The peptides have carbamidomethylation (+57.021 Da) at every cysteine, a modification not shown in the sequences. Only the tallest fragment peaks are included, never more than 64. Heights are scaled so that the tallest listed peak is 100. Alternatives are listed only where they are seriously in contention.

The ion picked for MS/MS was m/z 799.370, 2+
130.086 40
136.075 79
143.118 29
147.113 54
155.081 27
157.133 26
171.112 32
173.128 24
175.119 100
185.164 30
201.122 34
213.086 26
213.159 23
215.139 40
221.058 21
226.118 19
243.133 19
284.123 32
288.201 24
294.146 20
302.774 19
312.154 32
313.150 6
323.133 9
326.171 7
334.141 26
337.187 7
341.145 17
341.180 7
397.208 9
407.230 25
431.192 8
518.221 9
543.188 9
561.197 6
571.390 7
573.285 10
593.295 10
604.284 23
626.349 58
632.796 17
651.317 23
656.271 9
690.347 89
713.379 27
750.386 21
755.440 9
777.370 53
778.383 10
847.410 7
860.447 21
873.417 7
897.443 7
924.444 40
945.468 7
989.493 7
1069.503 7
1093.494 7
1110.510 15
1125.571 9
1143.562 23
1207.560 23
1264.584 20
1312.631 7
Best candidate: IGM[+31.9898]GPGEFSPGELM[+15.9949]K
Probability: 90%
Elemental formula: C68H108N16O24S2; Calculated monoisotopic mass: 1596.7164 Da; Share of listed intensity explained: 51%; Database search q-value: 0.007
Assignments: y1-NH3 (130.086) | a2 (143.118) | y1 (147.113) | b2 (171.112) | internal PGE (284.123) | y2 (294.146) | b3 (334.141) | internal GPGE (341.145) | internal PGEL (397.208) | y3 (407.230) | internal PGEF (431.192) | internal PGEFS (518.221) | y5 (593.295) | y11++ (604.284) | y6-CH4SO (626.349) | y12++ (632.796) | b7-H2O (656.271) | y6 (690.347) | y7-CH4SO (713.379) | y7 (777.370) | y8-CH4SO (860.447) | y8 (924.444) | y9-CH4SO (989.493) | y10-NH3 (1093.494) | y10 (1110.510) | y11-CH4SO (1143.562) | y11 (1207.560) | y12 (1264.584)

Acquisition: The sample: organism: Homo sapiens (ancient); material: dental calculus; extract: demineralized, SP3 protein extraction. Protease used: trypsin. The data come from Q Exactive.